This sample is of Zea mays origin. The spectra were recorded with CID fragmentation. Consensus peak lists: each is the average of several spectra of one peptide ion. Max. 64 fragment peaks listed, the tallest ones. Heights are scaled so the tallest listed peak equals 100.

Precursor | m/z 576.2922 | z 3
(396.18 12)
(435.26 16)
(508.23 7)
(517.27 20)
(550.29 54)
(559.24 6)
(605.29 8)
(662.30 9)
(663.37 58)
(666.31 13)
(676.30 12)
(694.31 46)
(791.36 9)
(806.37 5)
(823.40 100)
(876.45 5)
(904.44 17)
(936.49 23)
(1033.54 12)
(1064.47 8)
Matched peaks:
y3: 435.26
y4: 550.29
y5: 663.37
y6: 823.40
y7: 936.49
y8: 1033.54
y8++: 517.27
b4: 508.23
b5: 694.31
b6: 791.36
b6++: 396.18
b7: 904.44
b8: 1064.47
y6-NH3: 806.37
b5-H2O: 676.30
a5: 666.31
a7: 876.45
Hits:
#1 YKDTWPLC(+57.02)IDFLR (99%)
Modified residues: carbamidomethylation on C8
Theoretical neutral mass: 1725.8549 Da
Matched intensity: 95%
Bonds covered: 7 of 12
Order not shown by the fragments: Y1-T4, F11-R13